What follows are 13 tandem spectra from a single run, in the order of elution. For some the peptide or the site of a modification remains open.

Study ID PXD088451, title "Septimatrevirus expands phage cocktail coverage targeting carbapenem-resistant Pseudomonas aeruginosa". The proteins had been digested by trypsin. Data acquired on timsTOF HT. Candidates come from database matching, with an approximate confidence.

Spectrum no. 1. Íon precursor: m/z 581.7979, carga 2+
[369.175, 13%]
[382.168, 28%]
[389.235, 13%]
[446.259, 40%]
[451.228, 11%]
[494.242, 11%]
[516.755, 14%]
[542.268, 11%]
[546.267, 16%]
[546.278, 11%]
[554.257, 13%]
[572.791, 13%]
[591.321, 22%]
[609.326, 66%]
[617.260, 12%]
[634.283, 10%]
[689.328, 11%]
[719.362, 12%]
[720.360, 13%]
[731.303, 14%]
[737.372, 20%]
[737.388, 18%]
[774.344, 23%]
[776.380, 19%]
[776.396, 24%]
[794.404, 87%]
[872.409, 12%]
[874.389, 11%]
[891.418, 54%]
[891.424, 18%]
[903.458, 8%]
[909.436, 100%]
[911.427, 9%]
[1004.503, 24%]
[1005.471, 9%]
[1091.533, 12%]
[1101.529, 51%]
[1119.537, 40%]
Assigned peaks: 389.235 y3 +LEK, 446.259 y4 +G, 609.326 y5 +Y, 737.388 y6 +Q, 794.404 y7 +G, 891.418 y8 +D(-18.01), 1004.503 y9 +L, 1091.533 y10 +S, 546.267 y10 2+, 369.175 b4, 554.257 b6 +GQ, 774.344 b8 +YG, 591.321 y5-H2O, 719.362 y6-H2O, 720.360 y6-NH3, 776.396 y7-H2O, 874.389 y8-NH3, 494.242 y9-NH3 2+, 572.791 parent-H2O 2+
Putative IDs:
1. ASLD(-18.01)GQYGLEK, 0.85
Neutral mass: 1161.581 Da

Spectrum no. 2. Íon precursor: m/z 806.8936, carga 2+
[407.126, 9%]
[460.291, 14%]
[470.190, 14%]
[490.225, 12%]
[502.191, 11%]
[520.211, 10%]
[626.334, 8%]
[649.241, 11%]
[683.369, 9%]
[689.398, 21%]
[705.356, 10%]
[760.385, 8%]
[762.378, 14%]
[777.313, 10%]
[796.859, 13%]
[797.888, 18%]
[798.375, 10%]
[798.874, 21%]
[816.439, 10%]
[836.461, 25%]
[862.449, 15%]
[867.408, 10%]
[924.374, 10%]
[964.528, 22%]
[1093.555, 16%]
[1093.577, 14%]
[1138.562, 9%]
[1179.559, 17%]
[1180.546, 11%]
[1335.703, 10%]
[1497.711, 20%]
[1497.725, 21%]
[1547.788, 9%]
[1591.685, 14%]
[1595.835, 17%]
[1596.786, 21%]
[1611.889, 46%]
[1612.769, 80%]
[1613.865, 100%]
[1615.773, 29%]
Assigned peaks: 460.291 y4, 689.398 y6 +QT, 836.461 y7 +F, 964.528 y8 +Q, 1093.577 y9 +E, 407.126 b4, 520.211 b5 +L, 777.313 b7 +EQ, 924.374 b8 +F, 797.888 parent-H2O 2+, 798.375 parent-NH3 2+, 1612.769 parent
Putative IDs:
1. N(+0.98)GM(+15.99)SLEQFQTALTR, 0.95
Neutral mass: 1611.773 Da

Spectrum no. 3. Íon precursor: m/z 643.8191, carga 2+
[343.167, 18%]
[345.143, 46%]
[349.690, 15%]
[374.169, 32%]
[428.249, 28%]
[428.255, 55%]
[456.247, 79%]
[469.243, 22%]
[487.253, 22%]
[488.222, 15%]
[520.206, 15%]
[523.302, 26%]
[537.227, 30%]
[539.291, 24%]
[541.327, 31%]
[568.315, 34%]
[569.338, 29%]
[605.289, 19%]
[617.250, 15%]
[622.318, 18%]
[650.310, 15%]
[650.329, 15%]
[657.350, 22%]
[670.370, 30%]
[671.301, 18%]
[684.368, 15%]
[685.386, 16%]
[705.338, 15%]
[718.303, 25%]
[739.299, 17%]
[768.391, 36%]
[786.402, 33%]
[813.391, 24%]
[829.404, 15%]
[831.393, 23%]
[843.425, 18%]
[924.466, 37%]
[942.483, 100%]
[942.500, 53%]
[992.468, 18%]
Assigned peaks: 345.143 y2 +YY, 617.250 y5 +SNA, 718.303 y6 +T, 831.393 y7 +I, 343.167 b4, 456.247 b5 +I, 569.338 b6 +I, 670.370 b7 +T, 942.483 b10 +SNA, 813.391 y7-H2O, 924.466 b10-H2O, 428.249 a5, 374.169 internal-TSNA
Putative IDs:
1. GVEGIITSNAYY, 0.75
Neutral mass: 1285.624 Da

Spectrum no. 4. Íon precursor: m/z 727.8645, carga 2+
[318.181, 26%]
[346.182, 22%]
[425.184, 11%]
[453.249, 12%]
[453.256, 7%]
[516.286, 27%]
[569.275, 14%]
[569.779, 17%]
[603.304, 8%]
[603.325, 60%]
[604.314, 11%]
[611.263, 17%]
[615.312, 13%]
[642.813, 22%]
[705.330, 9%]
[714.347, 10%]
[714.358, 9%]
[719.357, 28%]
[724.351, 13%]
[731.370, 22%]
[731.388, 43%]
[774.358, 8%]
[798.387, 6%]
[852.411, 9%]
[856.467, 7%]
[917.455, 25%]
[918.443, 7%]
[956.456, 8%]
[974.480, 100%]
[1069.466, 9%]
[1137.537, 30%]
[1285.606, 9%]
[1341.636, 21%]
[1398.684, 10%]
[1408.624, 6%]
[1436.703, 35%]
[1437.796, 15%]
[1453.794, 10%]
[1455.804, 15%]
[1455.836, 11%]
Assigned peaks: 346.182 y3 +GNR, 516.286 y5 +GL, 603.325 y6 +S, 731.388 y7 +Q, 917.455 y8 +W, 974.480 y9 +G, 1137.537 y10 +Y, 569.275 y10 2+, 642.813 y11 2+ +F, 1341.636 y12 +G, 318.181 b3 +IGF, 724.351 b6 +YGW, 852.411 b7 +Q, 714.358 y7-NH3, 956.456 y9-H2O, 719.357 parent-NH3 2+, 425.184 internal-GFYG, 569.779 y10 2+ iso1
Putative IDs:
1. IGFYGWQSGLGNR, 0.99
Neutral mass: 1453.714 Da; Specificity: one end was not made by the enzyme

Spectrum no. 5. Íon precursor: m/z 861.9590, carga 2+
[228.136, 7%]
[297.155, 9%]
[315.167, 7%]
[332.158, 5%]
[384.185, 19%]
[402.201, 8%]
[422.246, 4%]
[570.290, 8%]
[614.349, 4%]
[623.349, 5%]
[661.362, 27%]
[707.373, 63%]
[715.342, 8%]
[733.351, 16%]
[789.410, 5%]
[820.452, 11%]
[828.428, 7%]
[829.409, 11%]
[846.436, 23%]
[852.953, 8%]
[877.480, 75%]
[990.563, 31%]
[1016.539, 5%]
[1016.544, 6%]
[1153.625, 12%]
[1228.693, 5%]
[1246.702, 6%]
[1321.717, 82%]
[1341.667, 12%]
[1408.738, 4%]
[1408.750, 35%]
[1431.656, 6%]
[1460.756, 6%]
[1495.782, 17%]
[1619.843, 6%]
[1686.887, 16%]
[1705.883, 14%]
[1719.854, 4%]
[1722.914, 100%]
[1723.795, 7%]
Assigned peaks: 707.373 y7, 820.452 y8 +L, 877.480 y9 +G, 990.563 y10 +I, 1153.625 y11 +Y, 1321.717 y13 +PA, 661.362 y13 2+, 1408.750 y14 +S, 1495.782 y15 +S, 228.136 b2 +NL, 315.167 b3 +S, 402.201 b4 +S, 570.290 b6 +PA, 733.351 b7 +Y, 846.436 b8 +I, 1016.539 b10 +GL, 297.155 b3-H2O, 384.185 b4-H2O, 715.342 b7-H2O, 828.428 b8-H2O, 829.409 b8-NH3, 1341.667 b14-NH3, 852.953 parent-H2O 2+, 1722.914 parent
Putative IDs:
1. NLSSPAYIGLPTSGAFK, 0.99
Neutral mass: 1721.903 Da; Specificity: one end was not made by the enzyme

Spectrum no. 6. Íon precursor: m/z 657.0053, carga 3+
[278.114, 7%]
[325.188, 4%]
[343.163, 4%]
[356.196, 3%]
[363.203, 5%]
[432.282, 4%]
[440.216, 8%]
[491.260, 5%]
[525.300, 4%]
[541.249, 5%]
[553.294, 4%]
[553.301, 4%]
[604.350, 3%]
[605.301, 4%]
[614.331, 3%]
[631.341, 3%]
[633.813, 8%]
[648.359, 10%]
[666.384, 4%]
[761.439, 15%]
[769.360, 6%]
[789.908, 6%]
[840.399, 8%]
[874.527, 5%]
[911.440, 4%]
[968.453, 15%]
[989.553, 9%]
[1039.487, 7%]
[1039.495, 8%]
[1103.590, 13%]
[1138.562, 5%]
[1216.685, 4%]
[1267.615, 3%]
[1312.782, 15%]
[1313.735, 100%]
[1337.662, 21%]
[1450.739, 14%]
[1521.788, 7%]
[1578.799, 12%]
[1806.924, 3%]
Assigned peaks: 541.249 y4, 769.360 y6 +ID, 840.399 y7 +A, 911.440 y8 +A, 968.453 y9 +G, 1039.495 y10 +A, 1138.562 y11 +V, 605.301 y12 2+ +A, 633.813 y13 2+ +G, 1337.662 y14 +A, 1450.739 y15 +L, 1521.788 y16 +A, 1578.799 y17 +G, 789.908 y17 2+, 278.114 b3 +YGG, 1313.735 b16, 614.331 b7-H2O
Putative IDs:
1. YGGLGALAGAVAGAAIDHNN(+0.98)R, 0.55
2. YGGLGALAGAVAGAAIDHN(+0.98)NR, 0.45
Neutral mass: 1967.994 Da

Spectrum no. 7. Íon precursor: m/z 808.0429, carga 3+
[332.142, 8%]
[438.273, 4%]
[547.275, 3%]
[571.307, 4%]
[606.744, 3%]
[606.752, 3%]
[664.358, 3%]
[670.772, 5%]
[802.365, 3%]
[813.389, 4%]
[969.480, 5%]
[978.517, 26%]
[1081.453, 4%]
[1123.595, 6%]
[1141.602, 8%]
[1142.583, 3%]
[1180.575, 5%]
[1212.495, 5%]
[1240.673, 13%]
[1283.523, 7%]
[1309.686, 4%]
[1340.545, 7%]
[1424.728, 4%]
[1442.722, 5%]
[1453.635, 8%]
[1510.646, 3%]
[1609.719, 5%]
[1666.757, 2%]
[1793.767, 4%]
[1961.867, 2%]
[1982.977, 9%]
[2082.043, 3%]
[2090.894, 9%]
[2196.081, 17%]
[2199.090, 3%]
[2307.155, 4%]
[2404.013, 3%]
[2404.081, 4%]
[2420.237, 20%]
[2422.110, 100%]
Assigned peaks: 813.389 y8, 969.480 y10 +GV, 1081.453 b9, 1212.495 b10 +M, 606.744 b10 2+, 1283.523 b11 +A, 1340.545 b12 +G, 670.772 b12 2+, 1453.635 b13 +L, 1510.646 b14 +G, 1609.719 b15 +V, 1666.757 b16 +G, 1961.867 y19-NH3, 802.365 parent-NH3 3+, 2422.110 parent
Putative IDs:
1. RDN(+0.98)GHQGEWMAGLGVGFNFGGSK, 0.75
Neutral mass: 2421.107 Da

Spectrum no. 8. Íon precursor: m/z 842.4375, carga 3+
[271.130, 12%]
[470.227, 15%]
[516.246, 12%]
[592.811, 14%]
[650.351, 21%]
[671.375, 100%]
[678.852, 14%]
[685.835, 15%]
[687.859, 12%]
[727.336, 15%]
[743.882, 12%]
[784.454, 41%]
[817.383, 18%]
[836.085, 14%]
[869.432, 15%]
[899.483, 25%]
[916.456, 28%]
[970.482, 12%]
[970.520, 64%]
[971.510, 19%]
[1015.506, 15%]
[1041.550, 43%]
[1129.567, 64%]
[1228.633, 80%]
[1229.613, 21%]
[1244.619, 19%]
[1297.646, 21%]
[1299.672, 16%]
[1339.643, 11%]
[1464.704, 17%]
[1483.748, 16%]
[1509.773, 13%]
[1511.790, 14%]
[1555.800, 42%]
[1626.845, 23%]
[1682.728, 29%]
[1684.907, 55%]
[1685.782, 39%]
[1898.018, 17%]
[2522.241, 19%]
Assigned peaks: 671.375 y7, 784.454 y8 +L, 899.483 y9 +D, 970.520 y10 +A, 1041.550 y11 +A, 817.383 b8, 916.456 b9 +V, 1015.506 b10 +V, 1129.567 b11 +N, 1228.633 b12 +V, 1299.672 b13 +A, 1555.800 b16 +GQA, 1626.845 b17 +A, 1339.643 b14-NH3
Putative IDs:
1. ALGWSTSNVVNVAGQAADLPDAAVAK, 0.90
Neutral mass: 2524.291 Da; Specificity: one end was not made by the enzyme

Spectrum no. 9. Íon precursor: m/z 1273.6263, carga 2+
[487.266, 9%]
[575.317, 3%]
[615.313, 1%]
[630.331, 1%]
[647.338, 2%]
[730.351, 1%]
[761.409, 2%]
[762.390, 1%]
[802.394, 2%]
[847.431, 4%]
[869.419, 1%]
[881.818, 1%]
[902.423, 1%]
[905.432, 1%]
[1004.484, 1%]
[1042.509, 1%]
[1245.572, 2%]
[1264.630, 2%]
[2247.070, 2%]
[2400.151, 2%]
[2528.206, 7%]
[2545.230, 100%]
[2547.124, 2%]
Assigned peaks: 487.266 y4, 615.313 y5 +Q, 730.351 y6 +D, 902.423 y8 +TA, 1245.572 y11 +QNT, 1042.509 y19 2+, 2247.070 y20 +Y, 647.338 b6, 905.432 b9 +NSG, 2400.151 b22, 1264.630 parent-H2O 2+
Putative IDs:
1. N(+0.98)LAYIANSGPLWQNTTADQPGWK, 0.55
2. NLAYIANSGPLWQNTTADQPGWK with an M+1 precursor, 0.25
Neutral mass: 2545.238 Da

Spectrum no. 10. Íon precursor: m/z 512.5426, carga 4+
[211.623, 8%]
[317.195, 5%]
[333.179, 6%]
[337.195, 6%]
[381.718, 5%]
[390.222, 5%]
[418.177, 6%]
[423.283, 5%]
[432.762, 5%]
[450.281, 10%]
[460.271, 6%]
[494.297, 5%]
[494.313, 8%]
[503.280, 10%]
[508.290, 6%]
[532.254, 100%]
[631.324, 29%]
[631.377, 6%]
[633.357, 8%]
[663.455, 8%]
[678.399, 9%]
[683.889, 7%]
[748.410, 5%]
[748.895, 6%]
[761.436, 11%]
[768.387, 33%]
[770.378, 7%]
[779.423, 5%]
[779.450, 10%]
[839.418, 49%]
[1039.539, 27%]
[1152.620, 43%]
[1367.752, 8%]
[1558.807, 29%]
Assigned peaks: 532.254 y4, 631.324 y5 +V, 768.387 y6 +H, 839.418 y7 +A, 1039.539 y9 +SI, 1152.620 y10 +L, 633.357 y11 2+ +L, 683.889 y12 2+ +T, 748.410 y13 2+ +E, 337.195 b3 +KAH, 450.281 b4 +I, 678.399 b6 +VE, 779.450 b7 +T, 390.222 b7 2+, 418.177 y3-NH3, 761.436 b7-H2O, 381.718 b7-NH3 2+, 494.297 b9-H2O 2+
Putative IDs:
1. KAHIVETLLSIAHVPMER with an M+3 precursor, 0.99
Neutral mass: 2046.141 Da (M+3 peak)

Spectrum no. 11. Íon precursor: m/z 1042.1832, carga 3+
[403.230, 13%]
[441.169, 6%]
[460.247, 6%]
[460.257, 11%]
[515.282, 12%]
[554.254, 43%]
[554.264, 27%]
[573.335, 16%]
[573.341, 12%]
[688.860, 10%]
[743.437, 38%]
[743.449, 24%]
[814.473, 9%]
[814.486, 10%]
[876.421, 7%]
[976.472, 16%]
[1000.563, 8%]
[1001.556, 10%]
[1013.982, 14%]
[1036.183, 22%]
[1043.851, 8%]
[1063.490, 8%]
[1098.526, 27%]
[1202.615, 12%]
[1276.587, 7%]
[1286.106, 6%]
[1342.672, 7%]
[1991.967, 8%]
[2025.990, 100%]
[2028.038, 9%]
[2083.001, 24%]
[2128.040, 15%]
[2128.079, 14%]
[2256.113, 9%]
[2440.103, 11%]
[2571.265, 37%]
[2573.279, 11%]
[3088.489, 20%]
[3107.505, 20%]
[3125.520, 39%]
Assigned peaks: 403.230 y3 +DIR, 460.247 y4 +G, 573.335 y5 +I, 743.437 y7 +GI, 814.473 y8 +A, 1000.563 y9 +W, 2128.040 y20, 2256.113 y21 +Q, 2571.265 y24 +PAF, 1342.672 y25 2+ +L, 441.169 b4, 554.254 b5 +L, 1098.526 b10, 1036.183 parent-H2O 3+
Putative IDs:
1. NDPNLPAFQTPPSQGWSTADWAGIIGDIR, 0.90
Neutral mass: 3123.528 Da; Specificity: one end was not made by the enzyme

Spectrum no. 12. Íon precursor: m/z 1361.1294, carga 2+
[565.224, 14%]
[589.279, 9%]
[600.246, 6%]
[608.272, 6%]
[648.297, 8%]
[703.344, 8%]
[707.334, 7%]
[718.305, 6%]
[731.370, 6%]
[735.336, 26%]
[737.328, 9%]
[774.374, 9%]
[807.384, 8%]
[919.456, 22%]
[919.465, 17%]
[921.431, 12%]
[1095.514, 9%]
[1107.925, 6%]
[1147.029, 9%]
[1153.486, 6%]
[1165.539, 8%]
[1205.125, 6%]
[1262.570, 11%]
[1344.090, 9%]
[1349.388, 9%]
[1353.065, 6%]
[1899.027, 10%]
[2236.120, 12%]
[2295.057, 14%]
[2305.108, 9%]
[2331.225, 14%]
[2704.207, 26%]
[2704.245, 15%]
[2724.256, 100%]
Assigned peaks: 703.344 y6, 774.374 y7 +A, 921.431 y8 +F, 1095.514 y10 +SS, 565.224 b5, 735.336 b7 +AV, 919.456 b9 +AI, 1165.539 b11 +N(+0.98)M, 718.305 b7-NH3
Putative IDs:
1. STNDFAVAIN(+0.98)MFSGAVSSFANAVDER, 0.85
2. STNDFAVAINMFSGAVSSFANAVDER with an M+1 precursor, 0.05
Neutral mass: 2720.244 Da

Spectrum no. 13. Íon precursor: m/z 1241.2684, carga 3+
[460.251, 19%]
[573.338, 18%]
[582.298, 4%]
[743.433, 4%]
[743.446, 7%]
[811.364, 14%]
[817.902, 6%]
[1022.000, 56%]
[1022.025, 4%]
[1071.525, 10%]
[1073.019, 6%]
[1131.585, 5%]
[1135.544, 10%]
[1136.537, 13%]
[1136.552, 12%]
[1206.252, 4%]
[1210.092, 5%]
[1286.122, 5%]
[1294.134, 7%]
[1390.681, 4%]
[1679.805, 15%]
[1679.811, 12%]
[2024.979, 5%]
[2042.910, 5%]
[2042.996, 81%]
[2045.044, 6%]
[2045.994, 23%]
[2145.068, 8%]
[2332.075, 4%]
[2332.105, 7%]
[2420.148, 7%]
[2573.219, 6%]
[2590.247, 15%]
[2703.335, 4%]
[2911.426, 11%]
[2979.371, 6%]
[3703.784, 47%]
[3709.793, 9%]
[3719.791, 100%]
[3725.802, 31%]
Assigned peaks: 460.251 y4, 573.338 y5 +I, 743.446 y7 +GI, 1131.585 y10 +DW(+15.99)A, 1390.681 y13 +STA, 2042.996 y19, 1022.000 y19 2+, 1136.552 y21 2+ +QT, 1210.092 y22 2+ +F, 1294.134 y24 2+ +PA, 2911.426 y27 +PNL, 582.298 b5, 811.364 b7 +ND, 1135.544 b10 +PNL, 1679.805 b15, 2332.105 b21, 2979.371 b27, 2024.979 y19-H2O, 2573.219 b24-H2O, 1136.537 b10 iso1
Putative IDs:
1. TYGFLNDPNLPAFQTPPSQGWSTADW(+15.99)AGIIGDIR, 0.35
Neutral mass: 3720.783 Da